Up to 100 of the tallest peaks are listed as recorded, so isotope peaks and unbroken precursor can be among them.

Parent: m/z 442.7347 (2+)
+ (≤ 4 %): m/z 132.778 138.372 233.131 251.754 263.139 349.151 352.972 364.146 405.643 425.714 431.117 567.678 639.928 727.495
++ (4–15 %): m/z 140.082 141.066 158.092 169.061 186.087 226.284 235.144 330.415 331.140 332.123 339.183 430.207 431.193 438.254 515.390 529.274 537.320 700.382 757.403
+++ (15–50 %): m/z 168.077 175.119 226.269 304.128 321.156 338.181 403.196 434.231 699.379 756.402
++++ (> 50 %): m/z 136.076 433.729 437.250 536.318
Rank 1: QGYVVYR
P(correct): 99%
Share of listed intensity explained: 84%; Bonds covered: 6 of 6; From protein: Ribosomal protein L15 (CHLRE_02g091100v5, A0A2K3E189); Observed mass: 883.455 Da
Peak assignments:
437.250	y3
433.729	prec-H2O^2
136.076	Imm-Y
536.318	y4
699.379	y5
338.181	y2
175.119	y1
168.077	b2-H2O
756.402	y6
434.231	prec-H2O^2 iso1
321.156	a3
235.144	int. YV-CO
438.254	y3 iso1
700.382	y5 iso1
158.092	a2
757.403	y6 iso1
332.123	b3-NH3
537.320	y4 iso1
430.207	b4-H2O
169.061	b2-NH3
339.183	y2 iso1
431.193	b4-NH3
331.140	b3-H2O
186.087	b2
529.274	b5-H2O
263.139	int. YV
349.151	b3

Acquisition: The study's record names Synechocystis sp. PCC 6803 and Chlamydomonas reinhardtii. Conditions of this sample: extract: co-immunoprecipitation eluate, in-gel trypsin digest. Digested with trypsin. Fragmentation | HCD.